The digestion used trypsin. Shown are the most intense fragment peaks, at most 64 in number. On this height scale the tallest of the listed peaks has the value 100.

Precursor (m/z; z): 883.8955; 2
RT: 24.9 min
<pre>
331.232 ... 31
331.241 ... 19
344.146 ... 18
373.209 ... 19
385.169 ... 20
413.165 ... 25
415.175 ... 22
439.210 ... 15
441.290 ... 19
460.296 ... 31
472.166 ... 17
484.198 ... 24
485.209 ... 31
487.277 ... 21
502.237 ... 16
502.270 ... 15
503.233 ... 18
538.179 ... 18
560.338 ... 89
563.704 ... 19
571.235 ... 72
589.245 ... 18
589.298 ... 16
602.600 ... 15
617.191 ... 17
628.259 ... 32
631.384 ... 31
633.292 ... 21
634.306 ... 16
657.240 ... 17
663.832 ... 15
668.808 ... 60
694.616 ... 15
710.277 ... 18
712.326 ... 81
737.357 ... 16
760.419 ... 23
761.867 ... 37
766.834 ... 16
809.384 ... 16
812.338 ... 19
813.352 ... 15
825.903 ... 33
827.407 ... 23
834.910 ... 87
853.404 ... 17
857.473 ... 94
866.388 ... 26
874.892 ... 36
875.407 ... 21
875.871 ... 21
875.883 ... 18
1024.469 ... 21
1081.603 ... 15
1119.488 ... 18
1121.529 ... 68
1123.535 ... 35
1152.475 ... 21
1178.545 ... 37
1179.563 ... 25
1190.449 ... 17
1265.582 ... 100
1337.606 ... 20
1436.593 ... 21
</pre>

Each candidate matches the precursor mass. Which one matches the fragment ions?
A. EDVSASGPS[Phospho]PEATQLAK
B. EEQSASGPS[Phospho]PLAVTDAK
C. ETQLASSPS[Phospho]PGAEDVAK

Choose A, EDVSASGPS[Phospho]PEATQLAK.

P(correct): 99%
Labelled peaks:
1265.582	y12+
857.473	y8+
560.338	y5+
834.910	p-H3PO4++
712.326	y14++
571.235	b6-H2O+
1121.529	y10+
668.808	y13++
761.867	y15++
1178.545	y11+
874.892	p-H2O++
628.259	b7-H2O+
631.384	y6+
331.232	y3+
413.165	b4-H2O+
484.198	b5-H2O+
760.419	y7+
1024.469	y9+
633.292	y12++
812.338	b9-H3PO4+
589.245	b6+
344.146	b3+